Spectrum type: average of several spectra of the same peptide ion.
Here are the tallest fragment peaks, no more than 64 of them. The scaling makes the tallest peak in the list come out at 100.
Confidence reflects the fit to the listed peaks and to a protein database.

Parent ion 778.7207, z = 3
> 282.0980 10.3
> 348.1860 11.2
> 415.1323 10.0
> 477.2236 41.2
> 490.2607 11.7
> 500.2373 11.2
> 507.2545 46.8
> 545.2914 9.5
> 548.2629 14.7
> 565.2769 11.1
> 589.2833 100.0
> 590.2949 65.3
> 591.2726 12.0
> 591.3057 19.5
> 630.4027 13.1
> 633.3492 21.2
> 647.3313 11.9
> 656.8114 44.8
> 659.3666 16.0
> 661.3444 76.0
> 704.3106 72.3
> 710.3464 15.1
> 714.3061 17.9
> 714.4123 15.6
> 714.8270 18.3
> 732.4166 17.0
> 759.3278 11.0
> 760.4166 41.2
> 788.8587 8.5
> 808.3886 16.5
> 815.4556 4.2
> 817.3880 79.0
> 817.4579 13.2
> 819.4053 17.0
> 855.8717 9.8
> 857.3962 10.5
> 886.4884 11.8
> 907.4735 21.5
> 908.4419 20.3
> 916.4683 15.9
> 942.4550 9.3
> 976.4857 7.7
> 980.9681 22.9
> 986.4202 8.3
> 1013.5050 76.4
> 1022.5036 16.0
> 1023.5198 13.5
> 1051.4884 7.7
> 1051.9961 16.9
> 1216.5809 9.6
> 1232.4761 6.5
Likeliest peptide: ALYELAVFDPSDPVLDPMWR
Conf.: secure
Runners-up: nothing close
PTMs: none
Chemical formula: C109H160N24O31S
Theoretical neutral mass: 2333.1402 Da
Intensity explained: 66%
Taxon: Zea mays
Residues the ladder does not order: A1-Y3, P10-D12, P17-R20
Peaks accounted for:
> 282.0980 10.3 [unknown]
> 348.1860 11.2 [b3]
> 415.1323 10.0 [internal DPSD]
> 477.2236 41.2 [b4]
> 490.2607 11.7 [unknown]
> 500.2373 11.2 [unknown]
> 507.2545 46.8 [y8++]
> 545.2914 9.5 [unknown]
> 548.2629 14.7 [unknown]
> 565.2769 11.1 [unknown]
> 589.2833 100.0 [y4]
> 590.2949 65.3 [b5]
> 591.2726 12.0 [unknown]
> 591.3057 19.5 [b5 13C]
> 630.4027 13.1 [unknown]
> 633.3492 21.2 [a6]
> 647.3313 11.9 [unknown]
> 656.8114 44.8 [y11++]
> 659.3666 16.0 [unknown]
> 661.3444 76.0 [b6]
> 704.3106 72.3 [y5]
> 710.3464 15.1 [unknown]
> 714.3061 17.9 [unknown]
> 714.4123 15.6 [unknown]
> 714.8270 18.3 [unknown]
> 732.4166 17.0 [a7]
> 759.3278 11.0 [unknown]
> 760.4166 41.2 [b7]
> 788.8587 8.5 [unknown]
> 808.3886 16.5 [unknown]
> 815.4556 4.2 [unknown]
> 817.3880 79.0 [y6]
> 817.4579 13.2 [unknown]
> 819.4053 17.0 [unknown]
> 855.8717 9.8 [unknown]
> 857.3962 10.5 [unknown]
> 886.4884 11.8 [unknown]
> 907.4735 21.5 [b8]
> 908.4419 20.3 [unknown]
> 916.4683 15.9 [y7]
> 942.4550 9.3 [unknown]
> 976.4857 7.7 [unknown]
> 980.9681 22.9 [unknown]
> 986.4202 8.3 [unknown]
> 1013.5050 76.4 [y8]
> 1022.5036 16.0 [b9]
> 1023.5198 13.5 [b9 13C]
> 1051.4884 7.7 [unknown]
> 1051.9961 16.9 [unknown]
> 1216.5809 9.6 [unknown]
> 1232.4761 6.5 [unknown]

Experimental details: This one is from Zea mays. Peptides were fragmented with CID.